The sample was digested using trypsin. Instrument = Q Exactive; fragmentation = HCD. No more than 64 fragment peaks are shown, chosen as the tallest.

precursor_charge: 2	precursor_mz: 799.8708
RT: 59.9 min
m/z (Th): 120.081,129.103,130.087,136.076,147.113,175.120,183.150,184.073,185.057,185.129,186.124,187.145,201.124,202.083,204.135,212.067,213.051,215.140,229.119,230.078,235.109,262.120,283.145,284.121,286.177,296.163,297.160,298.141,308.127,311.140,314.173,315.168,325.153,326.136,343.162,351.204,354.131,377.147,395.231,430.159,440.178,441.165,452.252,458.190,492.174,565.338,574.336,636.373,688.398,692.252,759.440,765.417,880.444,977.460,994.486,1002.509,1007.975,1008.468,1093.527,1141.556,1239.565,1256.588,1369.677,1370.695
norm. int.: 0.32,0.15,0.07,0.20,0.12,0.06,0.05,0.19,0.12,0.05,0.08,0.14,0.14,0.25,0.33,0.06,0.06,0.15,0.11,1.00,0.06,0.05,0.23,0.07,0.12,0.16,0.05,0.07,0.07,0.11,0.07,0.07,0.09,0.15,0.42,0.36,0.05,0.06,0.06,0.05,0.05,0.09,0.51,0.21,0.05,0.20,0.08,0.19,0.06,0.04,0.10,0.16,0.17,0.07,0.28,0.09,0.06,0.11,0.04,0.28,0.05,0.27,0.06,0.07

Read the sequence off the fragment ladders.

Given a precursor m/z of 799.8708 and a charge of 2+, the neutral mass equals 1597.727 Da.

y ladder, starting at 19.018 for water plus a proton, read from the C-terminus:
y1 147.113: +128.095 = K
y2 204.135: +57.022 = G
y3 351.204: +147.069 = F
y4 452.252: +101.048 = T
y5 565.338: +113.086 = L/I
y6 636.373: +71.035 = A
y7 765.417: +129.044 = E
y8 880.444: +115.027 = D
y9 994.486: +114.042 = N
y10 1141.556: +147.070 = F
y11 1256.588: +115.032 = D
y12 1369.677: +113.089 = L/I
Last y ion to MH+: 229.06 = a gap, perhaps D + N

The b series is read from the N-terminus and starts from a proton (1.007):
b2 230.078: +229.071 = a gap, perhaps D + N
b3 343.162: +113.084 = L/I
b4 458.190: +115.028 = D

Reading, N- to C-terminus: [229.071 Da]LDFNDEALTFGK (unresolved stretches are given as masses). Mass does not tell L from I, so L stands for either.

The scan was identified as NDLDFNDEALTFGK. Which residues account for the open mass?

ND weighs 229.070, for the gap of 229.071.
The peptide's calculated mass is 1597.726 Da.

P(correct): 99%
Labelled peaks:
mz,ion
120.081,imm. F
129.103,y1-H2O
130.087,y1-NH3
147.113,y1
185.129,internal AL
186.124,y2-H2O
187.145,internal LT-CO
201.124,internal DL-CO
202.083,a2
204.135,y2
212.067,b2-H2O
213.051,b2-NH3
215.140,internal LT
229.119,internal DL
230.078,b2
262.120,internal FN
286.177,internal ALT
296.163,internal EAL-H2O
314.173,internal EAL
315.168,a3
325.153,b3-H2O
326.136,b3-NH3
343.162,b3
351.204,y3
377.147,internal DFN
430.159,internal NDEA
440.178,b4-H2O
441.165,b4-NH3
452.252,y4
458.190,b4
492.174,internal DFND
565.338,y5
636.373,y6
765.417,y7
880.444,y8
977.460,y9-NH3
994.486,y9
1141.556,y10
1239.565,y11-NH3
1256.588,y11
1369.677,y12